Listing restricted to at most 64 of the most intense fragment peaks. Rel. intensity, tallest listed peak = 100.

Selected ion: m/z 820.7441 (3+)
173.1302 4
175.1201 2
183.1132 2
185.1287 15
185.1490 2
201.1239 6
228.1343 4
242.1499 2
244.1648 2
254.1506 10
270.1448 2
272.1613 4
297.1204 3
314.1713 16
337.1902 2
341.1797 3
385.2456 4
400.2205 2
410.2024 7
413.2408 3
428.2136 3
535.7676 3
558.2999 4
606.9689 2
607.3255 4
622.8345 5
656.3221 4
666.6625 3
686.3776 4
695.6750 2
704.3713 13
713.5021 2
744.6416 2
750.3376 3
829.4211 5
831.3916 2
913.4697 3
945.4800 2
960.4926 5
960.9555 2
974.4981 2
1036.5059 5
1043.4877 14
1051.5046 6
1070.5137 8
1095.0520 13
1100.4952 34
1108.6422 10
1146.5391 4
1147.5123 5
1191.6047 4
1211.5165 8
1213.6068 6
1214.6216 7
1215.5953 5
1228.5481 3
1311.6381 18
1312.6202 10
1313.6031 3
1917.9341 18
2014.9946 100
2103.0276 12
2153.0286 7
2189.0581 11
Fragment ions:
- 175.1201: y1 +R
- 558.2999: y6
- 829.4211: y9 +PSS
- 1070.5137: y12 +PGS
- 535.7676: y12(2+)
- 1311.6381: y15 +PGS
- 656.3221: y15(2+)
- 1917.9341: y21
- 2014.9946: y22 +P
- 1051.5046: y23(2+) +S
- 2189.0581: y24 +S
- 1095.0520: y24(2+)
- 272.1613: b3 +ASL
- 254.1506: b3-H2O
- 341.1797: b4-H2O
- 428.2136: b5-H2O
- 244.1648: a3
- 173.1302: SL-CO internal
- 183.1132: SL-H2O internal
- 201.1239: SL internal
- 270.1448: PTA internal
- 607.3255: PTASLH internal
First choice: ASLSSPPTASLHPGSPGSPSSPGTGAR - fairly high, 90%
PTMs: none | Theoretical neutral mass: 2459.2041 Da | Share of listed intensity explained: 48% | Bond coverage: 9 of 26 | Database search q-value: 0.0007 | Organism: Danio rerio | Measured neutral mass: 2459.210 Da | Residues the ladder does not order: A1-L3, P7-H12, P13-S15, P16-S18, P19-S21, P22-A26

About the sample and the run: Biological source: Danio rerio. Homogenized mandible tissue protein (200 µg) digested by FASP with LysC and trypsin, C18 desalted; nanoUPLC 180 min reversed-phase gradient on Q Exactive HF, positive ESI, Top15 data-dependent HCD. Experimental condition: material: regenerating mandible tissue. Protein digestion was performed with trypsin. Instrument | Q Exactive HF. Peaks come from MaxQuant's processed lists, in which most multiply charged fragments are given as 1+.